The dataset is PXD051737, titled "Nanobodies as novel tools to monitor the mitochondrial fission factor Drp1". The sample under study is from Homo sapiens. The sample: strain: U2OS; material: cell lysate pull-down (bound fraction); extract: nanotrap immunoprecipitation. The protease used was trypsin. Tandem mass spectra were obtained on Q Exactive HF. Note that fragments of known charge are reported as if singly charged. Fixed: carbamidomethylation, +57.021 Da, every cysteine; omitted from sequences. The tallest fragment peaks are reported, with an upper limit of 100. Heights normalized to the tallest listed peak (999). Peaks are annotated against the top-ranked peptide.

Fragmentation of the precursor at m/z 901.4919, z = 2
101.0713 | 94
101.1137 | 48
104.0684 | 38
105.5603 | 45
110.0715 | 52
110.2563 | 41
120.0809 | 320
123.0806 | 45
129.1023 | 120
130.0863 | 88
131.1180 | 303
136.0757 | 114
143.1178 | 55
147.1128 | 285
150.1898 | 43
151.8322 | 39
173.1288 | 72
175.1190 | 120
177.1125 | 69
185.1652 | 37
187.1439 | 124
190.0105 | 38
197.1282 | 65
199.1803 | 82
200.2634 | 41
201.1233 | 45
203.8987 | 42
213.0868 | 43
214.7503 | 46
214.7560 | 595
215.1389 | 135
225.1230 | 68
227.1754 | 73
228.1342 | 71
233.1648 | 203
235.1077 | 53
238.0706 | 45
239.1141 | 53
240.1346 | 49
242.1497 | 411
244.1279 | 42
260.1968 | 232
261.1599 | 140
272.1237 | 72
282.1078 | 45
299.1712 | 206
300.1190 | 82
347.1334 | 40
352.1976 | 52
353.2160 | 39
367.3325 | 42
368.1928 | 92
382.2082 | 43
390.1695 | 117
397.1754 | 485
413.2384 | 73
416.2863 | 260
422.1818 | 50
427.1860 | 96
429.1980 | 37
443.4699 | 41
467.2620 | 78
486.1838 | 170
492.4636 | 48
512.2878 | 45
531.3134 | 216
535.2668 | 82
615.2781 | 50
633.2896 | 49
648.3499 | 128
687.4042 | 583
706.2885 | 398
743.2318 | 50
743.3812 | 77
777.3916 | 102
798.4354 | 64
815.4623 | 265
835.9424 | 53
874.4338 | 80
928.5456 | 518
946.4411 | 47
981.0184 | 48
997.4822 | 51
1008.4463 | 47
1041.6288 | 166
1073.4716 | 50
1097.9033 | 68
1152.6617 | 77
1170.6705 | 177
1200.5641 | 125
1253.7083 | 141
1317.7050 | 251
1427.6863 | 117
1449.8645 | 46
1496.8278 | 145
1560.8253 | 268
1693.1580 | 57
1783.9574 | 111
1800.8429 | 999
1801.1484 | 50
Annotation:
m/z 147.1128: y(1) +K
m/z 260.1968: y(2) +I
m/z 416.2863: y(4) +GV
m/z 531.3134: y(5) +D
m/z 687.4042: y(7) +GV
m/z 815.4623: y(8) +Q
m/z 928.5456: y(9) +L
m/z 1041.6288: y(10) +L
m/z 1170.6705: y(11) +E
m/z 1317.7050: y(12) +M(+15.99)
m/z 1560.8253: y(15) +GSV
m/z 242.1497: b(2) +LQ
m/z 299.1712: b(3) +G
m/z 874.4338: b(8)
m/z 129.1023: y(1)-H2O
m/z 130.0863: y(1)-NH3
m/z 798.4354: y(8)-NH3
m/z 1152.6617: y(11)-H2O
m/z 1253.7083: y(12)-CH4SO
m/z 1496.8278: y(15)-CH4SO
m/z 835.9424: y(16)-H2O²⁺
m/z 225.1230: b(2)-NH3
m/z 368.1928: b(4)-H2O
m/z 467.2620: b(5)-H2O
m/z 615.2781: b(6)-NH3
m/z 244.1279: int(GSV)
m/z 272.1237: int(GVD)
m/z 390.1695: int(M(+15.99)EL)
m/z 101.0713: imm. Q
Possible peptides:
  LQGSVM(+15.99)ELLQGVDGVIK	99%
Modified residues: oxidation on M6 | Elemental formula: C78H136N20O26S | Error: +2.1 ppm | Share of listed intensity explained: 41% | Backbone bonds with an ion: 12 of 16 | Neutral mass: 1800.969 Da | Order not fixed by the main ion series: L1-Q2, S4-V5, G11-V12, G14-V15